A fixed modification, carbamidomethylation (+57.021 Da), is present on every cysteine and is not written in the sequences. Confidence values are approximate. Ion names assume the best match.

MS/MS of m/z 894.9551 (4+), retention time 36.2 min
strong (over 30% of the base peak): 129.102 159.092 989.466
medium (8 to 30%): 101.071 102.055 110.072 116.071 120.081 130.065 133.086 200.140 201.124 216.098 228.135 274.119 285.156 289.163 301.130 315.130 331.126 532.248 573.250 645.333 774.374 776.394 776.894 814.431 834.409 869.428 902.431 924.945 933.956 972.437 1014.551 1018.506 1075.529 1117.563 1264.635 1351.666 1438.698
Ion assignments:
y2 +RN 289.163
y4 +NE 532.248
y5 +L 645.333
y6 +E 774.374
y7 +Q 902.431
y8 +S 989.466
y9 +K 1117.563
y10 +F 1264.635
y11 +S 1351.666
y12 +S 1438.698
y13++ +L 776.394
y15++ +AD 869.428
y18++ +GLQ 1018.506
y19++ +N 1075.529
b7 814.431
b9 +LS 1014.551
y8-NH3 972.437
y16-NH3++ 924.945
NL-CO internal 200.140
LS internal 201.124
SQ internal 216.098
NL internal 228.135
SW internal 274.119
LNG internal 285.156
WN internal 301.130
QAD internal 315.130
SQD internal 331.126
Q immonium 101.071
E immonium 102.055
F immonium 120.081
W immonium 159.092
y13++ isotope 776.894
Interpretation: LKSQDLELSWNLNGLQADLSSFKSQELNERN
Posterior probability: 98%
Other candidates: n/a
Molecular formula: C154H246N44O54
Monoisotopic mass: 3575.7856 Da
Share of listed intensity explained: 75%
From protein: Low affinity immunoglobulin epsilon Fc receptor (FCER2, P06734)

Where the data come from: The analysed material came from Homo sapiens. Experimental condition: strain: EBV-transformed B-lymphoblastoid cell line; material: cells; medium: RPMI with 10% fetal calf serum; extract: HLA-DQ bound peptides, anti-DQ affinity purification and acid elution; method: nano-LC C18, Q Exactive data-dependent acquisition, positive mode. Fragment ions were generated by HCD.